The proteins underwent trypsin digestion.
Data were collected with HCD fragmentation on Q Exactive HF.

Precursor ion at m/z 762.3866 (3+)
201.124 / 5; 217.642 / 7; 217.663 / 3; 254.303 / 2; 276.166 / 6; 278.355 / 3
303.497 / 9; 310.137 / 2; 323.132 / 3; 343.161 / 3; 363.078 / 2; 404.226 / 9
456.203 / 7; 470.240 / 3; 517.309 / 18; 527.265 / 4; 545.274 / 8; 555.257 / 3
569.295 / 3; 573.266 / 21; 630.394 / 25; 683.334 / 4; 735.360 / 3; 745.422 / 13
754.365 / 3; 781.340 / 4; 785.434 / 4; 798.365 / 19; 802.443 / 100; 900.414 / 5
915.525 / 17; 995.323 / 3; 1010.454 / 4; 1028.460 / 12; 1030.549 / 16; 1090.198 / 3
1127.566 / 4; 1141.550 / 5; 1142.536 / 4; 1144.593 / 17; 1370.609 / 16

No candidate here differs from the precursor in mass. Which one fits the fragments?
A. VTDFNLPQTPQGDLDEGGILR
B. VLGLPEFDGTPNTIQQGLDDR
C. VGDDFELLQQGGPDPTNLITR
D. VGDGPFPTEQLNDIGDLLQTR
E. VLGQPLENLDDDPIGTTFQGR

D fits best. For the b and y ions, the match counts are 1 for A, 0 for B, 1 for C, 14 for D and 0 for E.

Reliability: 0.99
Annotated peaks:
y(2) 276.166
internal LND 343.161
y(3) 404.226
y(4) 517.309
a(6) 545.274
b(6)-H2O 555.257
internal PTEQL 569.295
b(6) 573.266
y(5) 630.394
internal PTEQLN 683.334
y(6) 745.422
y(7) 802.443
b(9) 900.414
y(8) 915.525
b(10)-H2O 1010.454
b(10) 1028.460
y(9) 1030.549
y(10)-NH3 1127.566
b(11) 1141.550
y(10) 1144.593
b(13) 1370.609